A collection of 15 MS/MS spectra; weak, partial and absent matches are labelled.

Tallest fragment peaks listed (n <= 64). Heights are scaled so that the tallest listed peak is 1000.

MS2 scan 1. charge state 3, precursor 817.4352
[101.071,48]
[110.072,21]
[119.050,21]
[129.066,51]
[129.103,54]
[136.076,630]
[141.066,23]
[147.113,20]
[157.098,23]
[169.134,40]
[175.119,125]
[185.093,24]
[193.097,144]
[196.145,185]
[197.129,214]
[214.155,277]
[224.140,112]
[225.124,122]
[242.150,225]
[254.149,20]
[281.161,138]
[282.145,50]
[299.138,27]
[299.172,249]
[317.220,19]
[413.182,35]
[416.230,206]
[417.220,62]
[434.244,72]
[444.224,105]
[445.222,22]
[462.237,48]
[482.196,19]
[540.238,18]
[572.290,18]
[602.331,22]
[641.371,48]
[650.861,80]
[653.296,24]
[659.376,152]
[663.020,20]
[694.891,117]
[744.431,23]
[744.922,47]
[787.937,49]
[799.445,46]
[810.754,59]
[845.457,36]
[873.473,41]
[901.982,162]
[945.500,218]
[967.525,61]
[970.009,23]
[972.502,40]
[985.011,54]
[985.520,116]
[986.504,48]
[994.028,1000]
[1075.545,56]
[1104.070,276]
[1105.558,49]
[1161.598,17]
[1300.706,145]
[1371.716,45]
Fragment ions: y1 175.119, y5 641.371, y8 967.525, y11(2+) 659.376, y12(2+) 694.891, y13(2+) 744.431, y14(2+) 787.937, y16(2+) 873.473, y17(2+) 901.982, y18(2+) 945.500, y19(2+) 994.028, y20(2+) 1075.545, y21(2+) 1104.070, b2 242.150, b3 299.172, b4 462.237, y10-17(2+) 602.331, y11-17 1300.706, y11-17(2+) 650.861, y19-18(2+) 985.011, y19-17(2+) 985.520, b2-18 224.140, b2-17 225.124, b3-18 281.161, b3-17 282.145, b4-18 444.224, a1 101.071, a2 214.155, precursor-18(3+) 810.754, internal PS-28 157.098, internal PS 185.093, imm. Y 136.076
Putative IDs:
- QLGYPSGGNSVAPPRPTQPLQQR isolated at M+2 | almost certain, 99%
Protein: non-specific serine/threonine protein kinase (vel, Q7RYQ4)
Taxon: Neurospora crassa
Precursor neutral mass: 2449.284 Da (M+2 peak)

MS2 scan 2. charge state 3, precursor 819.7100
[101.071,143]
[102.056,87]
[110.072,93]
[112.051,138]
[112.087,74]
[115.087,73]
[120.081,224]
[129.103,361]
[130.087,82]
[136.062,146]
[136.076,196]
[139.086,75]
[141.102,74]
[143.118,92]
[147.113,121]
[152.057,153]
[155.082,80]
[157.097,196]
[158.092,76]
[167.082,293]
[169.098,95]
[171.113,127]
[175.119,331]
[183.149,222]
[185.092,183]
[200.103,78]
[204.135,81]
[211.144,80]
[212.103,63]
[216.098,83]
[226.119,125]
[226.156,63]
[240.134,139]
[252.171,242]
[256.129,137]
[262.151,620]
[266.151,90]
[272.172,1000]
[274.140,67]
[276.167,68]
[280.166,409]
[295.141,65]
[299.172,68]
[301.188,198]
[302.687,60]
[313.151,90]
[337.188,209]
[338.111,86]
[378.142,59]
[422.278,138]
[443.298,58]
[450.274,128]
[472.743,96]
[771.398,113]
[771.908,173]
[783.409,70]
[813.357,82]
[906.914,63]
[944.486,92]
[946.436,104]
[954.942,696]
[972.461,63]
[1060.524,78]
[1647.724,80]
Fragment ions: y1 175.119, y2 262.151, y15(2+) 813.357, y18(2+) 954.942, b2 171.113, b3 338.111, y1-17 158.092, b3-98 240.134, b4-98 337.188, b5-98 450.274, a2 143.118, internal SVS-18 256.129, internal SVS 274.140, internal LS[+79.9663]P 378.142, imm. E 102.056, imm. R-17 112.087, imm. Y 136.076
Putative IDs:
- GLS[+79.9663]PIPSVSGYTEGSEAPNRDSR isolated at M+1 | highly likely, 90%
Protein: Dim2-associated protein 1 (dap-1, V5IMT0)
Taxon: Neurospora crassa
Precursor neutral mass: 2456.108 Da (M+1 peak)

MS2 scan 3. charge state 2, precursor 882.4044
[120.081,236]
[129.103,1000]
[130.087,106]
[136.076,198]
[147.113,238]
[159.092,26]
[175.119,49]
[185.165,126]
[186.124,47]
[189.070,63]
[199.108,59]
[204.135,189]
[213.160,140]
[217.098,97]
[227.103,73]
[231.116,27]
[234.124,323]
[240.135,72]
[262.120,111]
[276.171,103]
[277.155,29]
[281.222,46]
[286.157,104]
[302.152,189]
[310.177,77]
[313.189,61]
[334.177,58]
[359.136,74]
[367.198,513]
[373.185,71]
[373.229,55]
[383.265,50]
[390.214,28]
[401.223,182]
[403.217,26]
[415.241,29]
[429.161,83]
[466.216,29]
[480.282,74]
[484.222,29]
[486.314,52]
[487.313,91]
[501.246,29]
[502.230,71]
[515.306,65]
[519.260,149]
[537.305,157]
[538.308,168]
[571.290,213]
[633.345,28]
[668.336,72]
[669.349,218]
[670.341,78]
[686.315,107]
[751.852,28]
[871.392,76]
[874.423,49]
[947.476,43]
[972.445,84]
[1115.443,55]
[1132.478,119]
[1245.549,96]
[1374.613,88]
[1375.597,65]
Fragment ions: y1 147.113, y2 310.177, y3 367.198, y5 571.290, y6 686.315, y8 871.392, y9 972.445, y10 1132.478, y11 1245.549, y12 1374.613, y13(2+) 751.852, b2 262.120, b3 390.214, b4 519.260, y1-18 129.103, y1-17 130.087, y10-17 1115.443, b3-17 373.185, b4-18 501.246, b4-17 502.230, a2 234.124, internal FK 276.171, imm. F 120.081, imm. Y 136.076
Putative IDs:
- NFKELC[+57.0215]TGQN[+0.9840]GFGYK | almost certain, 99%
Protein: Peptidyl-prolyl cis-trans isomerase, mitochondrial (csr-1, P10255)
Taxon: Neurospora crassa
Precursor neutral mass: 1762.794 Da

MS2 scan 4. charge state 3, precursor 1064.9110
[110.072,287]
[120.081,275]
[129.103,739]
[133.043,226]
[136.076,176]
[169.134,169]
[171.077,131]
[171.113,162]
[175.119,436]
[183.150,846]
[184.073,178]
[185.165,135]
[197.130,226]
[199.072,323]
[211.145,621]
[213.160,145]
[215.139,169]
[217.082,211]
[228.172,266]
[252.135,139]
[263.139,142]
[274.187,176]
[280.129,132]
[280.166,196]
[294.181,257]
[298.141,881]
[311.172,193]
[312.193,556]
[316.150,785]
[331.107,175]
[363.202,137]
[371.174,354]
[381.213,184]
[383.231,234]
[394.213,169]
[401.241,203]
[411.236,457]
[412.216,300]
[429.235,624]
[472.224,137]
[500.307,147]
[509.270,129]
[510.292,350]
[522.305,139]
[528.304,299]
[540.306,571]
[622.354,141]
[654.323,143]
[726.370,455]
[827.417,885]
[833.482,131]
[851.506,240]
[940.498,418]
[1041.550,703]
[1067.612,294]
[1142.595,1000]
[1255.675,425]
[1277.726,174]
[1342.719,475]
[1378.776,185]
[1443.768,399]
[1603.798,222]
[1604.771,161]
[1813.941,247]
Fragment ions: y1 175.119, y2 274.187, y5 726.370, y6 827.417, y7 940.498, y8 1041.550, y9 1142.595, y10 1255.675, y11 1342.719, y12 1443.768, y13 1603.798, y15 1813.941, b2 217.082, b3 316.150, b4 429.235, b5 528.304, b10 1067.612, b13 1378.776, b2-18 199.072, b3-18 298.141, b5-18 510.292, a4 401.241, a5 500.307, internal PV-28 169.134, internal PI-28 183.150, internal VL-28 185.165, internal PV 197.130, internal PI 211.145, internal VL 213.160, internal IT 215.139, internal VK 228.172, internal TPI-18 294.181, internal PVN 311.172, internal TPI 312.193, internal PLC[+57.0215] 371.174, internal TPLC[+57.0215] 472.224, internal PVNTP 509.270, internal PVNTPI 622.354, imm. H 110.072, imm. C(cam) 133.043
Putative IDs:
- ESVLVKPVNTPITPLC[+57.0215]TSLTTLTWEHVR isolated at M+1 | almost certain, 99%
Protein: RNA binding protein (NCU06684, V5ILH6)
Taxon: Neurospora crassa
Precursor neutral mass: 3191.711 Da (M+1 peak)

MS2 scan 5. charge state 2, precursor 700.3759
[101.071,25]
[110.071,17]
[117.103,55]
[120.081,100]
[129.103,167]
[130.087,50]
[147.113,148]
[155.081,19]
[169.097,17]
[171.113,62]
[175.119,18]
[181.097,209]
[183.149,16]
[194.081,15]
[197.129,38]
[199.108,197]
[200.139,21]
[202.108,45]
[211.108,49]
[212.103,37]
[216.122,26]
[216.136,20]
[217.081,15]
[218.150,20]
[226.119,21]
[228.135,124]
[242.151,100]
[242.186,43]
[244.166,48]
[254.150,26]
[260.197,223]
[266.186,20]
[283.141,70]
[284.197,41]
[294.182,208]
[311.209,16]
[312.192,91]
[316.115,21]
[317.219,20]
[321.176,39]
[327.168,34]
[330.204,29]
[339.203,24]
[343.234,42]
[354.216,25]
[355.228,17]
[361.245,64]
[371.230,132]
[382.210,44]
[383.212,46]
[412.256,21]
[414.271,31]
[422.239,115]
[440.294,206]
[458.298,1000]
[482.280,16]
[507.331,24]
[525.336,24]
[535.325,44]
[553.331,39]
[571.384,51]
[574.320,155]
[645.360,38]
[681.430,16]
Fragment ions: y1 147.113, y3 321.176, y6 574.320, y7 645.360, b2 228.135, y1-18 129.103, y1-17 130.087, y2-18 216.136, b2-17 211.108, a2 200.139, imm. Q 101.071
Putative IDs:
- VQVDGE[+14.0157]LAPGVSSK | less likely, 25%
- VQVD[+14.0157]GELAPGVSSK | less likely, 10%
These differ only in where the modification sits.
Precursor neutral mass: 1398.737 Da

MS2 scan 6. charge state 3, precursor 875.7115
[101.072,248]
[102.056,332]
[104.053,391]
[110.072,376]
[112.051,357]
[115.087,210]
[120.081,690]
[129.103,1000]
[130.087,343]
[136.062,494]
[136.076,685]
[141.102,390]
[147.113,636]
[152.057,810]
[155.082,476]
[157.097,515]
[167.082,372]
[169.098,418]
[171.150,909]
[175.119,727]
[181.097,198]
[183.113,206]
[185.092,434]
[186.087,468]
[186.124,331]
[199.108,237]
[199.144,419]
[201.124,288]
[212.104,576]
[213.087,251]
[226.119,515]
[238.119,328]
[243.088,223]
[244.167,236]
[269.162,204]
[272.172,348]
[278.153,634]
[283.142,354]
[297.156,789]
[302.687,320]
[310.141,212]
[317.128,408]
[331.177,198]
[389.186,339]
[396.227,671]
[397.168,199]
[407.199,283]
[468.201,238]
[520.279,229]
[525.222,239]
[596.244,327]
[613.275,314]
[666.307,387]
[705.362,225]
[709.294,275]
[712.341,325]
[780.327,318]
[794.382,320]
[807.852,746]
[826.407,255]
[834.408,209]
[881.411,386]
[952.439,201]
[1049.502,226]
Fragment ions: y1 147.113, y2 278.153, y3 407.199, y4 520.279, y6 705.362, y7 834.408, b2 186.087, b3 317.128, b7 613.275, b8 712.341, y1-18 129.103, y1-17 130.087, y3-18 389.186, y15-98(2+) 807.852, b7-17 596.244, a1 101.072, internal PAG 226.119, internal PAGA 297.156, internal PPD 310.141, internal PAGAV 396.227, imm. E 102.056, imm. M 104.053
Putative IDs:
- QGMPAGAVISPPDSAS[+79.9663]EDEGQLEMK isolated at M+1 | about even, 55%
- QGMPAGAVISPPDS[+79.9663]ASEDEGQLEMK isolated at M+1 | less likely, 25%
- QGMPAGAVIS[+79.9663]PPDSASEDEGQLEMK isolated at M+1 | less likely, 10%
These differ only in where the modification sits.
Protein: CBM21 domain-containing protein (NCU08779, U9W3Q8)
Taxon: Neurospora crassa
Precursor neutral mass: 2624.113 Da (M+1 peak)

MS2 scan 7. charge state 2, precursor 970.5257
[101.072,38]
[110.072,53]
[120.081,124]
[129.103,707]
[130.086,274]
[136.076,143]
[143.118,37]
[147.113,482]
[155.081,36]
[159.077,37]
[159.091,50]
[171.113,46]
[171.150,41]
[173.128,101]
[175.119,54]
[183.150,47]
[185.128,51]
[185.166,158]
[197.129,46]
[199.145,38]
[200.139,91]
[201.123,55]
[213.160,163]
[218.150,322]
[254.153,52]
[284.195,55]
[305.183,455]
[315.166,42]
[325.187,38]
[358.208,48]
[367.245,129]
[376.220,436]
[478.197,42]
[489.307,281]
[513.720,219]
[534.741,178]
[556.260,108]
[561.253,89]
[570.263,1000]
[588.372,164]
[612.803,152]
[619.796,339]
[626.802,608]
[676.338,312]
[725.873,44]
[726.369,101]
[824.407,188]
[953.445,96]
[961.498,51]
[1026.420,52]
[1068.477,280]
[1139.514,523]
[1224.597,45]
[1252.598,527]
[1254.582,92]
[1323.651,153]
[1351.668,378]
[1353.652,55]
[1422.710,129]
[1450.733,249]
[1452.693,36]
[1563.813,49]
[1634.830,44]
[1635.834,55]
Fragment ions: y1 147.113, y2 218.150, y3 305.183, y4 376.220, y5 489.307, y6 588.372, b3 367.245, b7 824.407, b8 953.445, b9 1068.477, b9(2+) 534.741, b10 1139.514, b10(2+) 570.263, b11 1252.598, b11(2+) 626.802, b12 1351.668, b12(2+) 676.338, b13 1450.733, b13(2+) 725.873, b14 1563.813, y1-18 129.103, y1-17 130.086, y2-18 200.139, y2-17 201.123, y4-18 358.208, b10-18(2+) 561.253, a2 183.150, a11 1224.597, precursor-17(2+) 961.498, internal AS 159.077, internal VV-28 171.150, internal AL 185.128, internal LV-28 185.166, internal VV 199.145, internal LV 213.160, internal ALV 284.195, b13(2+) isotope 726.369
Putative IDs:
- LPRPMNDEDALVVIASAK isolated at M+1 | almost certain, 99%
Protein: Ubiquitin-activating enzyme E1 1 (NCU04370, Q7RWR0)
Taxon: Neurospora crassa
Precursor neutral mass: 1939.037 Da (M+1 peak)

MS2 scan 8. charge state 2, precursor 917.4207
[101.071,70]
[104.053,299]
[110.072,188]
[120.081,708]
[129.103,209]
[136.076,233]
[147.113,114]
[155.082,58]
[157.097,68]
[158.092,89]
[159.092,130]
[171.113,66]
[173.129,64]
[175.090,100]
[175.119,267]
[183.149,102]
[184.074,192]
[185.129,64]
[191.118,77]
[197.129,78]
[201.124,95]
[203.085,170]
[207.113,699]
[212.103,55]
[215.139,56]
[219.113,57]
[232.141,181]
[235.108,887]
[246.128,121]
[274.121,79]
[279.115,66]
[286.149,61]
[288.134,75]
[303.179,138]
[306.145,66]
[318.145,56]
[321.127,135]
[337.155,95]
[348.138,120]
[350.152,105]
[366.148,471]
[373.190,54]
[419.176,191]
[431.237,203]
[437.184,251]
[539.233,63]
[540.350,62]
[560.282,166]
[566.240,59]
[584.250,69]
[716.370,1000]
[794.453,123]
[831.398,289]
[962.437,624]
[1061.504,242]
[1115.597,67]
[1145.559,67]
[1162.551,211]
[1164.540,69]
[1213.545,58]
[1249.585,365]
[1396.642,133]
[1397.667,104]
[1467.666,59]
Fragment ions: y1 175.119, y2 232.141, y3 303.179, y4 431.237, y5 560.282, y7 716.370, y8 831.398, y9 962.437, y10 1061.504, y11 1162.551, y12 1249.585, y13 1396.642, b2 235.108, b3 366.148, b4 437.184, b5 584.250, y1-17 158.092, y3-17 286.149, b3-18 348.138, b4-18 419.176, b5-18 566.240, a2 207.113, internal GV-28 129.103, internal GV 157.097, internal TV-28 173.129, internal MA-28 175.090, internal AF-28 191.118, internal TV 201.124, internal MA 203.085, internal AF 219.113, internal FM 279.115, internal AFS-18 288.134, internal AFS 306.145, internal FMA 350.152, imm. Q 101.071, imm. M 104.053, imm. F 120.081
Putative IDs:
- SFMAFSTVMDGVEQAGR isolated at M+1 | almost certain, 99%
Protein: Senescence domain-containing protein (NCU06989, Q7SAG1)
Taxon: Neurospora crassa
Precursor neutral mass: 1832.827 Da (M+1 peak)

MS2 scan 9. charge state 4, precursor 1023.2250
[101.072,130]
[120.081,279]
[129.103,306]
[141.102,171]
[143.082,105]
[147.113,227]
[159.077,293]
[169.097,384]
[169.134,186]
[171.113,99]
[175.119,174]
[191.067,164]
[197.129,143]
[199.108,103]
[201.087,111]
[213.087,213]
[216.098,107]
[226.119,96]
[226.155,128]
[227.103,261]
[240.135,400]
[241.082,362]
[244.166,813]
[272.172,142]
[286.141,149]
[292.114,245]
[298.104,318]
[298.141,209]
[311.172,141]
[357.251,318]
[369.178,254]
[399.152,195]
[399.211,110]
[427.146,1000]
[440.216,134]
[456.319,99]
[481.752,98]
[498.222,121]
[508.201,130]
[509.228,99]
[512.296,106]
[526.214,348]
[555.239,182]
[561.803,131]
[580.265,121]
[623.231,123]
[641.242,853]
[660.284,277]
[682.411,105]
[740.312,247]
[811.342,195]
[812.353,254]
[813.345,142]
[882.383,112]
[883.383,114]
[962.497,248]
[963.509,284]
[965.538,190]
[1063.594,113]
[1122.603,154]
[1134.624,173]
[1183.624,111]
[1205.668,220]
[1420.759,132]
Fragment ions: none made
Putative IDs: none found
Precursor neutral mass: 4088.871 Da

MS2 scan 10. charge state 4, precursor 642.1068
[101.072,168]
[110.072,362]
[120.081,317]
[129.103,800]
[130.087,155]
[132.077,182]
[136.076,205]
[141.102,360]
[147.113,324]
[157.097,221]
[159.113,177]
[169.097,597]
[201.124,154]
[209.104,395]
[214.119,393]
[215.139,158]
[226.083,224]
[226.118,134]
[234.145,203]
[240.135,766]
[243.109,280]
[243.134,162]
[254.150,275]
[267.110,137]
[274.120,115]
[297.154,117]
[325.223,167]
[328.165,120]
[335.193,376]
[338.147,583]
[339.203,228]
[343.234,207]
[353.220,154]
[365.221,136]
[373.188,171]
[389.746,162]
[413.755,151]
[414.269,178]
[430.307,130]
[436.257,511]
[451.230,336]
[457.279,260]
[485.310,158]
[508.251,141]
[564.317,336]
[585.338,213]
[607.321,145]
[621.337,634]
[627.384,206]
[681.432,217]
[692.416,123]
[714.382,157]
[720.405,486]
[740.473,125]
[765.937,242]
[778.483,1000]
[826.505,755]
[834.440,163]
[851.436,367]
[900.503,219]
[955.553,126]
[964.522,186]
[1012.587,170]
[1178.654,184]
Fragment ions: y1 147.113, y2 234.145, y3 335.193, y5 585.338, y6 714.382, y7 851.436, y8 964.522, y10 1178.654, y14(2+) 765.937, b2 209.104, b3 338.147, b4 451.230, b4(2+) 226.118, b5 564.317, b6 621.337, b7 720.405, b8 834.440, y1-18 129.103, y1-17 130.087, internal APA 240.135, internal QAP 297.154, internal PAAL 353.220, imm. Q 101.072, imm. H 110.072
Putative IDs:
- AHELIGVNQAPAALTLLHEHITSK isolated at M+2 | almost certain, 98%
Protein: Eukaryotic translation initiation factor 3 subunit A (eif3a, Q7RWT1)
Taxon: Neurospora crassa
Precursor neutral mass: 2564.398 Da (M+2 peak)

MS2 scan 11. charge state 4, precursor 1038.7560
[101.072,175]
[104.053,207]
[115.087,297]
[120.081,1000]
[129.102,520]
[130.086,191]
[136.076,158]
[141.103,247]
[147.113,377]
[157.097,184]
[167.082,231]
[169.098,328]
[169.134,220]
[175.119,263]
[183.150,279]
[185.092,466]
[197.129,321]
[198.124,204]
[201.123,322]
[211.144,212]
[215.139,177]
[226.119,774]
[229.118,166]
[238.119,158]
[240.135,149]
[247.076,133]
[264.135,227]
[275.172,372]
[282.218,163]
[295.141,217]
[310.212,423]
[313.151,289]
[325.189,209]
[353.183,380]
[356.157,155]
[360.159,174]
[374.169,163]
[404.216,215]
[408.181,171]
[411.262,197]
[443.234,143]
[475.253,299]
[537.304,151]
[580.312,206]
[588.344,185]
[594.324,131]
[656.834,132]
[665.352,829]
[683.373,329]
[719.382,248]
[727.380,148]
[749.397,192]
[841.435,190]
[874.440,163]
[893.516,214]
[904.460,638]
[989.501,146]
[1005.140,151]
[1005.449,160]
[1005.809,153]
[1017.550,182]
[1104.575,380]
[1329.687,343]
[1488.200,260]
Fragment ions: y1 147.113, y3 275.172, y4 404.216, y5 475.253, y6 588.344, y7 719.382, y9 904.460, y10 1017.550, y11 1104.575, y13 1329.687, y13(2+) 665.352, y15(2+) 749.397, y17(2+) 841.435, b2 215.139, y1-18 129.102, y1-17 130.086, y2-17 201.123, y13-17(2+) 656.834, b2-18 197.129, b3-18 310.212, b4-18 411.262, b7-98 683.373, b9-98 893.516, internal PA-28 141.103, internal PS-28 157.097, internal PS-18 167.082, internal PA 169.098, internal PL-28 183.150, internal PS 185.092, internal QP-28 198.124, internal PL 211.144, internal QP 226.119, internal PQS-18 295.141, internal PQS 313.151, internal PLN 325.189, internal PSPA 353.183, internal PSPLNA 580.312, internal PAPQSL 594.324, imm. Q 101.072, imm. M 104.053, imm. F 120.081
Putative IDs:
- TLITGS[+79.9663]QPLPSPLNASFNQGSMFPSPAPQSLGQMLAEGAK isolated at M+2 | less likely, 25%
- T[+79.9663]LITGSQPLPSPLNASFNQGSMFPSPAPQSLGQMLAEGAK isolated at M+2 | less likely, 20%
- TLITGSQPLPS[+79.9663]PLNASFNQGSMFPSPAPQSLGQMLAEGAK isolated at M+2 | less likely, 15%
- TLIT[+79.9663]GSQPLPSPLNASFNQGSMFPSPAPQSLGQMLAEGAK isolated at M+2 | less likely, 10%
These differ only in where the modification sits.
Precursor neutral mass: 4150.995 Da (M+2 peak)

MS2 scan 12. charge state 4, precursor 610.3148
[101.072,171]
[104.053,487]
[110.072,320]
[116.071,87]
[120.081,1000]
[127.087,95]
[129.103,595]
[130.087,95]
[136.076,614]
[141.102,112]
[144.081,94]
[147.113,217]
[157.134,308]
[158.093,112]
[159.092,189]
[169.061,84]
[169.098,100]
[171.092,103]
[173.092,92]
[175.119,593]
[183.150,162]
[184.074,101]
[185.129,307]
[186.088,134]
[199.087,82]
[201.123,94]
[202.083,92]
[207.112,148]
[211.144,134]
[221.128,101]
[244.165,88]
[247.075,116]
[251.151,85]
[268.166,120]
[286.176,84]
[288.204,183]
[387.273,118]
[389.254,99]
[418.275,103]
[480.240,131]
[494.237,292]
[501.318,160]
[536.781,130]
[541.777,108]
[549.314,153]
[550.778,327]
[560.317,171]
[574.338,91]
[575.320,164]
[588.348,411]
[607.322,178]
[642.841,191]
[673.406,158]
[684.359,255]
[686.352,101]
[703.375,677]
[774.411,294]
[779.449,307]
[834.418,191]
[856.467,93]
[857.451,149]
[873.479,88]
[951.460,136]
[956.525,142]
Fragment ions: y1 175.119, y2 288.204, y3 387.273, y4 501.318, y5 588.348, y6 703.375, y7 834.418, b2 185.129, b3 286.176, b6 607.322, b9(2+) 494.237, b10(2+) 550.778, b12(2+) 642.841, y1-17 158.093, y6-17 686.352, b3-18 268.166, b10-18(2+) 541.777, b13-18(2+) 684.359, a2 157.134, internal AT 173.092, internal SN-18 184.074, internal SN 202.083, internal MD 247.075, internal HL 251.151, imm. Q 101.072, imm. M 104.053, imm. H 110.072, imm. F 120.081
Putative IDs:
- LATSPHDQHLLATFAMDSNVIR isolated at M+1 | almost certain, 99%
Protein: WD repeat protein (NCU06039, Q7S4E6)
Taxon: Neurospora crassa
Precursor neutral mass: 2437.230 Da (M+1 peak)

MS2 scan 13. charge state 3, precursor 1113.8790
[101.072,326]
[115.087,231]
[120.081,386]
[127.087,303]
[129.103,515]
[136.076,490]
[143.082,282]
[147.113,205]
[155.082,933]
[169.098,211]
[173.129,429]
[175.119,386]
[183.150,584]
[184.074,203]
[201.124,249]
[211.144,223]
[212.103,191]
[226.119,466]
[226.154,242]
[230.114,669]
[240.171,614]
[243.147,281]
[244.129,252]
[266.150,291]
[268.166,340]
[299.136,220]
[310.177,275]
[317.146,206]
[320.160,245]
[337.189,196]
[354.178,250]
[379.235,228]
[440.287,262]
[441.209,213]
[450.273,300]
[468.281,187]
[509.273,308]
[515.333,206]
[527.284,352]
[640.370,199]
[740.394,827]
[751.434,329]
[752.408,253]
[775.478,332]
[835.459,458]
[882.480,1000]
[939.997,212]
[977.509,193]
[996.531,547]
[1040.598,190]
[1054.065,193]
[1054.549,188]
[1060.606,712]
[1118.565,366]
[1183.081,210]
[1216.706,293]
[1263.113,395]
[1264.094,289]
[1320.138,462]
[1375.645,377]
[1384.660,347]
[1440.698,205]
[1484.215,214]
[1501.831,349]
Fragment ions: y1 175.119, y5 515.333, y9 977.509, y13(2+) 752.408, y15(2+) 882.480, y16(2+) 939.997, y17(2+) 996.531, y18(2+) 1054.065, y19(2+) 1118.565, y20(2+) 1183.081, y21(2+) 1263.113, y22(2+) 1320.138, y24(2+) 1440.698, y25(2+) 1484.215, b2 143.082, b3 244.129, y23-17(2+) 1375.645, b3-18 226.119, b4-18 354.178, b5-18 441.209, a2 115.087, internal TQS-18 299.136, internal TQS 317.146, imm. Q 101.072, imm. F 120.081
Putative IDs:
- AATQSLQNC[+57.0215]EEDLDFLREQITTMEVAVAR isolated at M+1 | almost certain, 99%
Protein: Prefoldin subunit 3 (NCU02264, V5IMP3)
Taxon: Neurospora crassa
Precursor neutral mass: 3338.615 Da (M+1 peak)

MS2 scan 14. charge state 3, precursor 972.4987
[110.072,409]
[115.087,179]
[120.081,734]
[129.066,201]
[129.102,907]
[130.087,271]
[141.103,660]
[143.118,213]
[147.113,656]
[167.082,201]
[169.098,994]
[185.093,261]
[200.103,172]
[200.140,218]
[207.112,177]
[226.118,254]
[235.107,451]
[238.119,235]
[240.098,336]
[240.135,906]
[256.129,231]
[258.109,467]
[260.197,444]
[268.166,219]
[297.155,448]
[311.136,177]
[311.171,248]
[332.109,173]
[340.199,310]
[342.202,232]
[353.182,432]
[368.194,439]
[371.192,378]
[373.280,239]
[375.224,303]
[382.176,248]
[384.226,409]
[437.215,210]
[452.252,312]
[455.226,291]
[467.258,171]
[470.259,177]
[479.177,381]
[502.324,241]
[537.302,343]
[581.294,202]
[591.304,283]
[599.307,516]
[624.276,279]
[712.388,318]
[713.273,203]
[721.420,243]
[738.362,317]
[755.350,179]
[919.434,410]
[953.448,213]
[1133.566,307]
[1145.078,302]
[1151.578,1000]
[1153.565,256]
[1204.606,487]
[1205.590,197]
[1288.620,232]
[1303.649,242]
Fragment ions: y1 147.113, y5 537.302, y7 721.420, y11 1151.578, y12 1288.620, y17(2+) 953.448, y21(2+) 1145.078, b3 268.166, b6 467.258, y1-18 129.102, y1-17 130.087, y11-18 1133.566, a2 143.118, internal AAG 200.103, internal ASP-18 238.119, internal APA 240.135, internal ASP 256.129, internal PAAG 297.155, internal APAA 311.171, internal PAAGA 368.194, internal PSAK 384.226, internal PAAGAS 455.226, internal PQYTQH 755.350, imm. H 110.072, imm. F 120.081
Putative IDs:
- VAPAAGASPSAKPQYTQHPMSDAIGSFVK isolated at M+2 | highly likely, 90%
Protein: Endoplasmic reticulum protein (NCU06968, Q7SAI1)
Taxon: Neurospora crassa
Precursor neutral mass: 2914.474 Da (M+2 peak)

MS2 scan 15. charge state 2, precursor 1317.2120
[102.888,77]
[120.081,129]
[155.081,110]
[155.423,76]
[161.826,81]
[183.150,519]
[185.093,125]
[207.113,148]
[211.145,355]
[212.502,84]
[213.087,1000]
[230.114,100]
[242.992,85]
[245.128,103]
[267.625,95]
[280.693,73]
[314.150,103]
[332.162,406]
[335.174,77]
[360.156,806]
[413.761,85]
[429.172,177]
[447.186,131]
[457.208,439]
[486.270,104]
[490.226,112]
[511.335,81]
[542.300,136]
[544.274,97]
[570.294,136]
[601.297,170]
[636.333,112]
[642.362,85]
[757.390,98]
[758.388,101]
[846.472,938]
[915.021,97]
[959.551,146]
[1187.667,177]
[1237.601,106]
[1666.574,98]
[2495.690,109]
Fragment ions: y5 636.333, y7 846.472, y8 959.551, y10 1187.667, y16(2+) 915.021, b3 332.162, b4 447.186, y11-17(2+) 642.362, b3-18 314.150, b4-18 429.172, a2 207.113, internal FPD 360.156, internal PDFP 457.208, internal PLFQ 486.270, internal NFID 490.226, internal PDFPI 570.294, internal PLFQD 601.297, imm. F 120.081
Putative IDs:
- SFPDFPIPGINFIDILPLFQDVK isolated at M+1 | highly likely, 85%
Protein: adenine phosphoribosyltransferase (NCU02090, Q7SCM0)
Taxon: Neurospora crassa
Precursor neutral mass: 2632.409 Da (M+1 peak)

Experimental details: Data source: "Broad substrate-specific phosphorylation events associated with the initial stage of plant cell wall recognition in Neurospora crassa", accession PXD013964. The origin of the sample is Neurospora crassa. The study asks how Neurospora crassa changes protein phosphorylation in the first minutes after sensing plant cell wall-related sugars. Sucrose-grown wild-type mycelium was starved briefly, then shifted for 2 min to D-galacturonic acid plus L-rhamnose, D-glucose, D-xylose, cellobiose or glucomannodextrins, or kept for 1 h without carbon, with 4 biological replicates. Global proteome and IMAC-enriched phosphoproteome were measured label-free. The peptides come from proteins digested with trypsin. Instrument = Q Exactive.